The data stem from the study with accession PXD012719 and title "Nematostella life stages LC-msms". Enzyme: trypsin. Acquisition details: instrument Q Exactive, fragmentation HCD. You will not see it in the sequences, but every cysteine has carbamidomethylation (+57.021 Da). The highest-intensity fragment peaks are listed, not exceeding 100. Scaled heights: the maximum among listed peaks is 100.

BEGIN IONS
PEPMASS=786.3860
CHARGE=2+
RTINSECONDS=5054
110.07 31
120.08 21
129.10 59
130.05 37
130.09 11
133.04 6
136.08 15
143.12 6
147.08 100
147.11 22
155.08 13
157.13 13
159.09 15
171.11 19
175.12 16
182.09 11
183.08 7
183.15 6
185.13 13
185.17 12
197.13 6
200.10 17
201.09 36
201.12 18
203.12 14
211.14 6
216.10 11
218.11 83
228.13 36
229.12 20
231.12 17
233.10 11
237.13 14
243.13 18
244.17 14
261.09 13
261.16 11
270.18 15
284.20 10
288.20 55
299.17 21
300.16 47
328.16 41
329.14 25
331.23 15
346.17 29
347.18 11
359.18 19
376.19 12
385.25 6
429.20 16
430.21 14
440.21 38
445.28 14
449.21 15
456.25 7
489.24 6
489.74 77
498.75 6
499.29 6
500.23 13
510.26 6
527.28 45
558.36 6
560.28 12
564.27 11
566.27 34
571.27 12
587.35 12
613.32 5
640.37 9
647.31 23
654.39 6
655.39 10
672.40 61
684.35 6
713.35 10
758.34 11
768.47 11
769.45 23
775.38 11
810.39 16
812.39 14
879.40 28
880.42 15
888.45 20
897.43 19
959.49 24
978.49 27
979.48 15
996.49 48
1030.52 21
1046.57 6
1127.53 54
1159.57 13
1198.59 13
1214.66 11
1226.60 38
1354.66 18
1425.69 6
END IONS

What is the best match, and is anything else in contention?
HVQNSPFSVMVQAQ (near certain, 99%)

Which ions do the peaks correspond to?
147.08 -> y1 | 218.11 -> y2 | 346.17 -> y3 | 237.13 -> b2 | 566.27 -> b5 | 810.39 -> b7 | 897.43 -> b8 | 449.21 -> b8++ | 996.49 -> b9 | 498.75 -> b9++ | 1127.53 -> b10 | 564.27 -> b10++ | 1226.60 -> b11 | 1354.66 -> b12 | 1425.69 -> b13 | 713.35 -> b13++ | 130.05 -> y1-NH3 | 200.10 -> y2-H2O | 201.09 -> y2-NH3 | 328.16 -> y3-H2O | 329.14 -> y3-NH3 | 347.18 -> b3-H2O | 879.40 -> b8-H2O | 440.21 -> b8-H2O++ | 978.49 -> b9-H2O | 489.74 -> b9-H2O++ | 203.12 -> internal VM-CO | 228.13 -> internal VQ | 231.12 -> internal VM | 299.17 -> internal VQA | 359.18 -> internal MVQ | 430.21 -> internal MVQA | 110.07 -> H immonium | 120.08 -> F immonium

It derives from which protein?
Calponin-homology (CH) domain-containing protein (NEMVEDRAFT_v1g239614, A7RNL3), residues 2231 to 2244.

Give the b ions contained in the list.
b2, b5, b7, b8, b9, b10, b11, b12 and b13.

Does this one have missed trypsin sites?
The peptide contains none.

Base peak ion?
The annotation at m/z 147.08 is y1, which stands for the last residue (Q), charge 1+.